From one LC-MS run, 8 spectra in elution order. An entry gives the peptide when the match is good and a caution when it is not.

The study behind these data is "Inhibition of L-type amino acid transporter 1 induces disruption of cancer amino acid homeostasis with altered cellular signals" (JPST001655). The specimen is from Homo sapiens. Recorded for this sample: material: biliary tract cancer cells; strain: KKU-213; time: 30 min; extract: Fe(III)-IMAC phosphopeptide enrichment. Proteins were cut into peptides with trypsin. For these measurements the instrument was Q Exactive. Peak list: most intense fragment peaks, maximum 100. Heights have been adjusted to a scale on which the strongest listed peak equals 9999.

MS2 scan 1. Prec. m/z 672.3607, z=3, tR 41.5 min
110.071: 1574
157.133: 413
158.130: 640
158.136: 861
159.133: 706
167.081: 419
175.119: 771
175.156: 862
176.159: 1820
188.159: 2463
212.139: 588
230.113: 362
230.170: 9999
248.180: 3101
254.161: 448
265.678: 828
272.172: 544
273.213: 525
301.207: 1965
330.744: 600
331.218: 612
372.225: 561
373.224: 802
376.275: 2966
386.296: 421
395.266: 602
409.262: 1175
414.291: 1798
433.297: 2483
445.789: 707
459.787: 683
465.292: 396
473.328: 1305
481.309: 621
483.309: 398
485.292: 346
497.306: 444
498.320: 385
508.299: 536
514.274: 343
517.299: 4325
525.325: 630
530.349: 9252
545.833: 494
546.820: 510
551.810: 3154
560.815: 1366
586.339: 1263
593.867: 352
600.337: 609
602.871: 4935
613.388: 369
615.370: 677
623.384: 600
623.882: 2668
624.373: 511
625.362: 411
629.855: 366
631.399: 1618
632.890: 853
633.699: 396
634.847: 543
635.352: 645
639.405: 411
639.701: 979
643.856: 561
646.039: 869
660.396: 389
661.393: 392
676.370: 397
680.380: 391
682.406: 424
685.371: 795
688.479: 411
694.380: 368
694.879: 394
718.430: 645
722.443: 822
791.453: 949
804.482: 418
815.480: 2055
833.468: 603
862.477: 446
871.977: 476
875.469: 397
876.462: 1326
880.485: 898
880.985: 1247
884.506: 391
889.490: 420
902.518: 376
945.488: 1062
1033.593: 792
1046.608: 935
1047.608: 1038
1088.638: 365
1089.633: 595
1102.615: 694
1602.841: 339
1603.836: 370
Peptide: (+229.16)-TK(+229.16)ETDS(+79.97)PSTPGK(+229.16) (confident)
Formula: C75[13C]12H147N17[15N]3O31P | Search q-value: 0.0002
Interpreted peaks: 376.275 y1 | 433.297 y2 | 530.349 y3 | 265.678 y3++ | 631.399 y4 | 718.430 y5 | 815.480 y6 | 331.218 b1 | 688.479 b2 | 409.262 b3++ | 459.787 b4++ | 1033.593 b5 | 517.299 b5++ | 613.388 y4-H2O | 884.506 y7-H3PO4 | 508.299 b5-H2O++ | 1102.615 b6-H3PO4 | 551.810 b6-H3PO4++ | 600.337 b7-H3PO4++ | 643.856 b8-H3PO4++ | 694.380 b9-H3PO4++ | 639.701 prec-H3PO4+++ | 230.170 whole tag | 694.879 b9-H3PO4++ isotope

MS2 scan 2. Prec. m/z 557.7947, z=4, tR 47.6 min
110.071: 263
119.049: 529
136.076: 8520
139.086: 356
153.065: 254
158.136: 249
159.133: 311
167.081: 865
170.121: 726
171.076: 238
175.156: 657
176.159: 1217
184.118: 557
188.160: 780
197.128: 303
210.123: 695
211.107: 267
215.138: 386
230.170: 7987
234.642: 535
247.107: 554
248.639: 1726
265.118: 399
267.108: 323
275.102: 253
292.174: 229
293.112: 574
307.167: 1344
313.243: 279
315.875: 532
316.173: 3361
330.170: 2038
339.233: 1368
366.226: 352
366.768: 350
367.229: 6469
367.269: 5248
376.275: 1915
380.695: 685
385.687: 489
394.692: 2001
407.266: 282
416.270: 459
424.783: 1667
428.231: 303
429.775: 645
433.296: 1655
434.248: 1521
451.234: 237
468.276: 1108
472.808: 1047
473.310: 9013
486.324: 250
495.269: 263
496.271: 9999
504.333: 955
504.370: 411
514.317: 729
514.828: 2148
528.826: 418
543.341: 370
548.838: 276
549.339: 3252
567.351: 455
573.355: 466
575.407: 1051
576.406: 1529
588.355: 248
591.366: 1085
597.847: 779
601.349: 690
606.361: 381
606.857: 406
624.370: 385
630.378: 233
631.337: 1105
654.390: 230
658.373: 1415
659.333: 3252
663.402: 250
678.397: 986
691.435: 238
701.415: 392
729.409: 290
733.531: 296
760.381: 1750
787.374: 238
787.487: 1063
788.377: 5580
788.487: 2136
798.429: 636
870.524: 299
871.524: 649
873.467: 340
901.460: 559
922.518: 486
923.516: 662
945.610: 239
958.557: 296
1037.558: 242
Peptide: (+229.16)-HEYELNST(+79.97)PDK(+229.16)K(+229.16) (fairly confident) or (+229.16)-HEYELNS(+79.97)TPDK(+229.16)K(+229.16) (doubtful)
Formula: C87[13C]12H158N20[15N]3O32P
Interpreted peaks, taking the likeliest candidate: 376.275 y1 | 733.531 y2 | 367.269 y2++ | 424.783 y3++ | 945.610 y4 | 473.310 y4++ | 315.875 y4+++ | 367.229 b1 | 184.118 b1++ | 496.271 b2 | 248.639 b2++ | 659.333 b3 | 330.170 b3++ | 788.377 b4 | 394.692 b4++ | 901.460 b5 | 451.234 b5++ | 416.270 y3-NH3++ | 514.828 y5-H3PO4++ | 385.687 b4-H2O++ | 339.233 a1 | 468.276 a2 | 631.337 a3 | 760.381 a4 | 873.467 a5 | 265.118 int. EY-CO | 275.102 int. EY-H2O | 293.112 int. EY | 110.071 immonium H | 136.076 immonium Y | 230.170 whole tag

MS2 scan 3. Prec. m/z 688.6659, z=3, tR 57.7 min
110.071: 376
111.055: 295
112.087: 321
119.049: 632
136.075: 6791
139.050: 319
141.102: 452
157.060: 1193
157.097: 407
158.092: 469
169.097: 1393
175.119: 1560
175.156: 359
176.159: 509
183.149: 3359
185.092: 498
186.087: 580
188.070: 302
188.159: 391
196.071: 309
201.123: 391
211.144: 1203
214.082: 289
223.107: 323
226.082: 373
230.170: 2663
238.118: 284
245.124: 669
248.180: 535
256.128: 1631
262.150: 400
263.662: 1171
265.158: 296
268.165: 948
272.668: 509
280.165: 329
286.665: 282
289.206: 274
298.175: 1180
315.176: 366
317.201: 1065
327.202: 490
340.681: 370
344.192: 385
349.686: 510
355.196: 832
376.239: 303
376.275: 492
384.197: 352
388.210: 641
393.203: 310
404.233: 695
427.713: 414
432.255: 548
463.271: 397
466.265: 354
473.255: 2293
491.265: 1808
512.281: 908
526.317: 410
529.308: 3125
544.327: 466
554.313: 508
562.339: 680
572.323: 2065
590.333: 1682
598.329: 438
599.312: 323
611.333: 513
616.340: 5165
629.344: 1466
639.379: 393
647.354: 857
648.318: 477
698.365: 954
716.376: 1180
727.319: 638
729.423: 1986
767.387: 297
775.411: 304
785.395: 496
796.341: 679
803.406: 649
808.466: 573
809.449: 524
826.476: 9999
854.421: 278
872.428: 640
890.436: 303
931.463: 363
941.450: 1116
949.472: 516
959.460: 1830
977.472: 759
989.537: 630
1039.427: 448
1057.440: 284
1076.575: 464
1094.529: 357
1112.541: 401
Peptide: (+229.16)-SSSVGS(+79.97)SSSYPISPAVSR (tentative) or (+229.16)-SSS(+79.97)VGSSSSYPISPAVSR (doubtful) or (+229.16)-SSSVGSS(+79.97)SSYPISPAVSR (doubtful)
Interpreted peaks, taking the likeliest candidate: 175.119 y1 | 262.150 y2 | 432.255 y4 | 529.308 y5 | 265.158 y5++ | 616.340 y6 | 729.423 y7 | 826.476 y8 | 989.537 y9 | 1076.575 y10 | 317.201 b1 | 404.233 b2 | 491.265 b3 | 590.333 b4 | 647.354 b5 | 158.092 y1-NH3 | 245.124 y2-NH3 | 344.192 y3-NH3 | 512.281 y5-NH3 | 598.329 y6-H2O | 599.312 y6-NH3 | 808.466 y8-H2O | 809.449 y8-NH3 | 473.255 b3-H2O | 572.323 b4-H2O | 629.344 b5-H2O | 716.376 b6-H3PO4 | 796.341 b6-H2O | 803.406 b7-H3PO4 | 890.436 b8-H3PO4 | 977.472 b9-H3PO4 | 1057.440 b9-H2O | 289.206 a1 | 376.239 a2 | 463.271 a3 | 562.339 a4 | 141.102 int. PA-CO | 157.097 int. VG | 169.097 int. PA | 183.149 int. PI-CO | 185.092 int. SP | 201.123 int. IS | 211.144 int. PI | 238.118 int. SPA-H2O | 256.128 int. SPA | 268.165 int. PAV | 280.165 int. PIS-H2O | 298.175 int. PIS | 355.196 int. SPAV | 466.265 int. PISPA | 112.087 immonium R-NH3 | 136.075 immonium Y | 230.170 whole tag

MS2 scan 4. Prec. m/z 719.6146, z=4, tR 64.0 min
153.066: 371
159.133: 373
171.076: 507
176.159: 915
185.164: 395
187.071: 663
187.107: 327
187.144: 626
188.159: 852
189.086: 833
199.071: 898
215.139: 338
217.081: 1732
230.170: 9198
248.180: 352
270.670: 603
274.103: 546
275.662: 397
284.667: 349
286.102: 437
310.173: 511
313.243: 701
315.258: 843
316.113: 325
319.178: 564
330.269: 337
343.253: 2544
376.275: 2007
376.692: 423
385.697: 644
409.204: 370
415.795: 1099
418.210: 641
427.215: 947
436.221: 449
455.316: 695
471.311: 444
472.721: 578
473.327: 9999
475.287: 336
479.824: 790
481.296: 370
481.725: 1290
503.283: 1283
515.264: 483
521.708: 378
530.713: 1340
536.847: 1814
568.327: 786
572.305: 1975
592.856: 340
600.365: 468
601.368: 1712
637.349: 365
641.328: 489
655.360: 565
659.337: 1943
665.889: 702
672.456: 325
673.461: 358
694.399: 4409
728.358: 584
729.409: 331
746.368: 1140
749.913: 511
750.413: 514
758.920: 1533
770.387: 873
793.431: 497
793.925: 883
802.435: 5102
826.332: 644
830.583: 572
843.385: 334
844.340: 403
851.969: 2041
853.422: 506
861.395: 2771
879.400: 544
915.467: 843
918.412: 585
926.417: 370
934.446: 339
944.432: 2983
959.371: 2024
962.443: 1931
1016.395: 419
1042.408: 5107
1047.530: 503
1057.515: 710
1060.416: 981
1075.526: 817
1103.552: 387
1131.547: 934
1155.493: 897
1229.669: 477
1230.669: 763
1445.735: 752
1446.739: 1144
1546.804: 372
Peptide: (+229.16)-LC(+57.02)S(+79.97)SSDTLVSEGEENQK(+229.16)PK(+229.16) (fairly confident) or (+229.16)-LC(+57.02)SS(+79.97)SDTLVSEGEENQK(+229.16)PK(+229.16) (doubtful)
Formula: C109[13C]12H203N27[15N]3O45PS | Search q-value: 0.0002
Interpreted peaks, taking the likeliest candidate: 376.275 y1 | 473.327 y2 | 830.583 y3 | 415.795 y3++ | 479.824 y4++ | 536.847 y5++ | 601.368 y6++ | 665.889 y7++ | 694.399 y8++ | 758.920 y9++ | 802.435 y10++ | 851.969 y11++ | 343.253 b1 | 503.283 b2 | 844.340 b5 | 959.371 b6 | 1060.416 b7 | 455.316 y2-H2O | 471.311 y4-NH3++ | 592.856 y6-NH3++ | 749.913 y9-H2O++ | 750.413 y9-NH3++ | 793.431 y10-H2O++ | 793.925 y10-NH3++ | 572.305 b3-H3PO4 | 659.337 b4-H3PO4 | 746.368 b5-H3PO4 | 826.332 b5-H2O | 861.395 b6-H3PO4 | 962.443 b7-H3PO4 | 1042.408 b7-H2O | 1075.526 b8-H3PO4 | 1155.493 b8-H2O | 315.258 a1 | 475.287 a2 | 187.071 int. EG | 187.107 int. VS | 187.144 int. TL-CO | 189.086 int. DT-CO | 199.071 int. DT-H2O | 215.139 int. TL | 217.081 int. DT | 274.103 int. SEG | 316.113 int. EGE | 600.365 int. NQK(+229.16) | 729.409 int. ENQK(+229.16) | 230.170 whole tag

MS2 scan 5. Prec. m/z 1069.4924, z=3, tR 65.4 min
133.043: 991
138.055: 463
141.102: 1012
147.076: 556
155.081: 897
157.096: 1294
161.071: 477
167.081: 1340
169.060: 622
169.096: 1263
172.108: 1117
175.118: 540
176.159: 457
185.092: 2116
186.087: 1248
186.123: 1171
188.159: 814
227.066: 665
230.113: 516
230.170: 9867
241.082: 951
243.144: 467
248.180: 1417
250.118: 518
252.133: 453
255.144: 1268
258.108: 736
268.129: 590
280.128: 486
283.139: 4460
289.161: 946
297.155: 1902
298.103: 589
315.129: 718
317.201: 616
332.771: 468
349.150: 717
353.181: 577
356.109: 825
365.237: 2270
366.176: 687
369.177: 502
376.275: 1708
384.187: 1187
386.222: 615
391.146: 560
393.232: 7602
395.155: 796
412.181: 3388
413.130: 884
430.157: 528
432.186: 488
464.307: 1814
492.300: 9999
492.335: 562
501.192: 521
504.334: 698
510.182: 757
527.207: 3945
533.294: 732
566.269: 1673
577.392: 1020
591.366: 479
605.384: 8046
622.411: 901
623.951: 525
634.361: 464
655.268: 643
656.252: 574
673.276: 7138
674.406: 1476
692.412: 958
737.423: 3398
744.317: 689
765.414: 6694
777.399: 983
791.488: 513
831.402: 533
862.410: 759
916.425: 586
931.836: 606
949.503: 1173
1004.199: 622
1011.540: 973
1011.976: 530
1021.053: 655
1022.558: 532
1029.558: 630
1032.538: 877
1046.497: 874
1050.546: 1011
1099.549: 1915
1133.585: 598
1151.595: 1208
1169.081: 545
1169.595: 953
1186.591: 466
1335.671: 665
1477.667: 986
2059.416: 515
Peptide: (+229.16)-YVLC(+57.02)PSTTPSPAQPADRGS(+79.97)PAAPGQEDGA (fairly confident)
Formula: C130[13C]4H210N36[15N]O50PS | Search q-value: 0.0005
Interpreted peaks: 147.076 y2 | 391.146 y4 | 673.276 y7 | 744.317 y8 | 393.232 b1 | 492.300 b2 | 605.384 b3 | 765.414 b4 | 949.503 b6 | 1050.546 b7 | 1151.595 b8 | 1335.671 b10 | 501.192 y5-H2O | 655.268 y7-H2O | 656.252 y7-NH3 | 1477.667 y16-H3PO4 | 1032.538 b7-H2O | 1133.585 b8-H2O | 365.237 a1 | 464.307 a2 | 577.392 a3 | 737.423 a4 | 283.139 int. PGQ | 297.155 int. PAQ | 315.129 int. GQE | 353.181 int. PSPA | 384.187 int. SPAQ | 412.181 int. QPAD | 430.157 int. GQED | 527.207 int. PGQED | 133.043 immonium C(cam) | 230.170 whole tag

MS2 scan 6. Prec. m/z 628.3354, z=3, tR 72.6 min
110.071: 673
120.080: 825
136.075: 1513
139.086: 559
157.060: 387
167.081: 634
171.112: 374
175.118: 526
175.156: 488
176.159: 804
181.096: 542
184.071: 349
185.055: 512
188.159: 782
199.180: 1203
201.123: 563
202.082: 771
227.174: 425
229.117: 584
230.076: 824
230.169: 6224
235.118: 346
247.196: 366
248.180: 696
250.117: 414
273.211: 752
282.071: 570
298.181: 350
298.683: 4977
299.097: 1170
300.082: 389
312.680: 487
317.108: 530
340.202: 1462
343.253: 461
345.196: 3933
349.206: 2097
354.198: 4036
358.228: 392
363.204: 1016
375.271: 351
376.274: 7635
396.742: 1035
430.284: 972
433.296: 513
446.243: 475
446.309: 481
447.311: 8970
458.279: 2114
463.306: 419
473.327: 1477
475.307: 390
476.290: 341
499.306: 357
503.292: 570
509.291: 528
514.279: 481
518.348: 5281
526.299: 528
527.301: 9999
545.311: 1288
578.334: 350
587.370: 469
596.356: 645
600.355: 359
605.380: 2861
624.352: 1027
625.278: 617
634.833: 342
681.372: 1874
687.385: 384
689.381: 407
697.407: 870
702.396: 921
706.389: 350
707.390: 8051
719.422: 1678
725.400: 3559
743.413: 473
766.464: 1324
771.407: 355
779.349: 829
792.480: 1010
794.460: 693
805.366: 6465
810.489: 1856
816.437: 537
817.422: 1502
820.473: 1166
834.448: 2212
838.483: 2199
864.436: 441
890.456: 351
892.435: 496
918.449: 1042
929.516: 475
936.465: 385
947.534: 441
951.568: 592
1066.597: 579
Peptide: (+229.16)-DLS(+79.97)PTLIDNSAAK(+229.16) (confident)
Formula: C73[13C]8H138N17[15N]2O29P
Interpreted peaks: 376.274 y1 | 447.311 y2 | 518.348 y3 | 605.380 y4 | 719.422 y5 | 834.448 y6 | 947.534 y7 | 345.196 b1 | 458.279 b2 | 625.278 b3 | 936.465 b6 | 587.370 y4-H2O | 702.396 y5-NH3 | 816.437 y6-H2O | 817.422 y6-NH3 | 929.516 y7-H2O | 527.301 b3-H3PO4 | 624.352 b4-H3PO4 | 725.400 b5-H3PO4 | 805.366 b5-H2O | 838.483 b6-H3PO4 | 918.449 b6-H2O | 951.568 b7-H3PO4 | 1066.597 b8-H3PO4 | 430.284 a2 | 184.071 int. NS-H2O | 199.180 int. LI-CO | 201.123 int. ID-CO | 202.082 int. NS | 227.174 int. LI | 229.117 int. ID | 230.076 int. DN | 299.097 int. DNS-H2O | 317.108 int. DNS | 230.169 whole tag

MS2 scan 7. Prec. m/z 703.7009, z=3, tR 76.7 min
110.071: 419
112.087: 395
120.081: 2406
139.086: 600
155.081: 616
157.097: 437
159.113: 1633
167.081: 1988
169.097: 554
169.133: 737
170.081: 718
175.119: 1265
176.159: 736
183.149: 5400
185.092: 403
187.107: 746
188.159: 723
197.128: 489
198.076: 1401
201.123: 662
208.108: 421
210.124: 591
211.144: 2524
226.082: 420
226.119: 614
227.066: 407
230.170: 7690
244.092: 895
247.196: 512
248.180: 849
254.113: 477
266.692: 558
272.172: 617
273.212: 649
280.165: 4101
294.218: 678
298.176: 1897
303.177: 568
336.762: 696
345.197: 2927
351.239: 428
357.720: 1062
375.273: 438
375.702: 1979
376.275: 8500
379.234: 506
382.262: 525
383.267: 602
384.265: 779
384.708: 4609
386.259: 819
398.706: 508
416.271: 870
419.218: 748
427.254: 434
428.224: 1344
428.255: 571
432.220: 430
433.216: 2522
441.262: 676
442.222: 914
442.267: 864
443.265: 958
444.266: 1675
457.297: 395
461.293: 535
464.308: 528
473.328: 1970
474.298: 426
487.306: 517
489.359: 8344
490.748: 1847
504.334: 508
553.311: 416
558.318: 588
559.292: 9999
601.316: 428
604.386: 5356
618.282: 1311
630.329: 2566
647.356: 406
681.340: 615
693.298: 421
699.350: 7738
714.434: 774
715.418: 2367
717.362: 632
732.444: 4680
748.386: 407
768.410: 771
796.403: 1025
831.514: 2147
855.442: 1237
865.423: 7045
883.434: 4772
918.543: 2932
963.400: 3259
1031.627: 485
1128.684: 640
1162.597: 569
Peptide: (+229.16)-DVDAS(+79.97)PSPLSVQDLK(+229.16) (fairly confident) or (+229.16)-DVDASPS(+79.97)PLSVQDLK(+229.16) (doubtful)
Formula: C83[13C]8H152N19[15N]2O33P
Interpreted peaks, taking the likeliest candidate: 376.275 y1 | 489.359 y2 | 604.386 y3 | 732.444 y4 | 831.514 y5 | 918.543 y6 | 1031.627 y7 | 1128.684 y8 | 345.197 b1 | 444.266 b2 | 559.292 b3 | 630.329 b4 | 714.434 y4-H2O | 715.418 y4-NH3 | 357.720 y4-H2O++ | 699.350 b5-H3PO4 | 796.403 b6-H3PO4 | 883.434 b7-H3PO4 | 963.400 b7-H2O | 416.271 a2 | 157.097 int. PS-CO | 159.113 int. SV-CO | 167.081 int. PS-H2O | 169.097 int. SV-H2O | 183.149 int. PL-CO | 185.092 int. PS | 187.107 int. SV | 201.123 int. LS | 211.144 int. PL | 244.092 int. QD | 280.165 int. SPL-H2O | 298.176 int. SPL | 230.170 whole tag

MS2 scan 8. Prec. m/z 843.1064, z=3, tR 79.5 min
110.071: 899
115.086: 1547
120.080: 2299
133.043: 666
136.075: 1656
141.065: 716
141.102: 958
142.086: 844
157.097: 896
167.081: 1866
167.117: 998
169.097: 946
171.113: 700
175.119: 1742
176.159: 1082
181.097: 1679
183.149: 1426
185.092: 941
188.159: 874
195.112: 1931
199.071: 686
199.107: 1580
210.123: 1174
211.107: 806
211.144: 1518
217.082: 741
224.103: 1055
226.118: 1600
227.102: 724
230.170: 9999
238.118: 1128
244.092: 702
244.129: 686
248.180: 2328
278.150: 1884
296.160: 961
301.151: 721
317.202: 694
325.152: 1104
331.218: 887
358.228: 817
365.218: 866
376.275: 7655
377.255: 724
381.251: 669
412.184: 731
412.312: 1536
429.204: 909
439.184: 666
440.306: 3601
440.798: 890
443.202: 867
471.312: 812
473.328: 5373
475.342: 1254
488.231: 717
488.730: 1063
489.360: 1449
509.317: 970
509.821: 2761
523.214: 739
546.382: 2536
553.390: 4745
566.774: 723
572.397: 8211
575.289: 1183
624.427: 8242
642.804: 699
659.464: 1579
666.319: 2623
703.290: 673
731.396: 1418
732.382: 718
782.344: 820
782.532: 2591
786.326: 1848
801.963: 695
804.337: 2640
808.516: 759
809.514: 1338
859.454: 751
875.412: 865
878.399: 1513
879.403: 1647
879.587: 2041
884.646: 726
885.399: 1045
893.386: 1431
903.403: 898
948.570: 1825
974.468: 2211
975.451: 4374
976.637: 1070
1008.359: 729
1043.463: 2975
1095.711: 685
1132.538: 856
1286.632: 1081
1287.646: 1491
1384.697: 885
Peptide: (+229.16)-QLMEQDASSS(+79.97)PSAQVIGLK(+229.16) (leaning) or (+229.16)-QLMEQDASSSPS(+79.97)AQVIGLK(+229.16) (doubtful) or (+229.16)-QLMEQDASS(+79.97)SPSAQVIGLK(+229.16) (doubtful)
Interpreted peaks, taking the likeliest candidate: 376.275 y1 | 489.360 y2 | 546.382 y3 | 659.464 y4 | 358.228 b1 | 471.312 b2 | 731.396 b4 | 859.454 b5 | 230.170 whole tag